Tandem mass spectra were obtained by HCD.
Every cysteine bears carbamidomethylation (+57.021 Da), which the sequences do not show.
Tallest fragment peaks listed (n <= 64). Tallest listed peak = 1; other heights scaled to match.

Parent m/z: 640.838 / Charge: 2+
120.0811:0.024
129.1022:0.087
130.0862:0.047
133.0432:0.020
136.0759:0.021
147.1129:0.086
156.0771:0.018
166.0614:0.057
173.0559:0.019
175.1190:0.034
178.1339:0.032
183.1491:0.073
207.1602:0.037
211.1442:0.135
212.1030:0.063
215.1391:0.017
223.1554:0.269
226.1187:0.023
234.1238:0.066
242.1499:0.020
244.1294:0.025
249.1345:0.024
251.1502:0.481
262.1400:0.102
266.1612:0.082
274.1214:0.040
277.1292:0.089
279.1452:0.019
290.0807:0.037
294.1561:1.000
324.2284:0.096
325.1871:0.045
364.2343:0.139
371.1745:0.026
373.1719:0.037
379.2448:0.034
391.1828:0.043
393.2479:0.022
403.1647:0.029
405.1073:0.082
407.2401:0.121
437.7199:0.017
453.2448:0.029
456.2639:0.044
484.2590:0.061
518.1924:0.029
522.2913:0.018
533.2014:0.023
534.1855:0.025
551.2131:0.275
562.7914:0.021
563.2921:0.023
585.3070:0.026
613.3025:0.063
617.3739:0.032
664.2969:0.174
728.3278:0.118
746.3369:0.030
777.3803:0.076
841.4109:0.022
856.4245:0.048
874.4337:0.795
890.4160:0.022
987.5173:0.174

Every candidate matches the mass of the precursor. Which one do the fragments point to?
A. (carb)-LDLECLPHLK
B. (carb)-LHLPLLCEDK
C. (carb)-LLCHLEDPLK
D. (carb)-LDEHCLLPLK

Best fit: B
Matched b and y ions stand at 2 for A, 13 for B, 2 for C and 2 for D.

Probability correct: 99%
Fragment matches:
129.1022,a1
130.0862,y1-NH3
133.0432,imm(C(cam))
147.1129,y1
183.1491,internal LP-CO
211.1442,internal LP
223.1554,internal HL-CO
244.1294,y2-H2O
251.1502,internal HL
262.1400,y2
266.1612,a2
274.1214,internal LC
290.0807,internal CE
294.1561,b2
324.2284,internal LPL
373.1719,y3-H2O
379.2448,a3
391.1828,y3
403.1647,internal LCE
405.1073,internal CED
407.2401,b3
437.7199,y7++
484.2590,internal PLLC
518.1924,internal LCED
533.2014,y4-H2O
534.1855,y4-NH3
551.2131,y4
562.7914,y9++
563.2921,y9++ isotope
613.3025,internal PLLCE
617.3739,b5
664.2969,y5
728.3278,internal PLLCED
777.3803,y6
856.4245,y7-H2O
874.4337,y7
987.5173,y8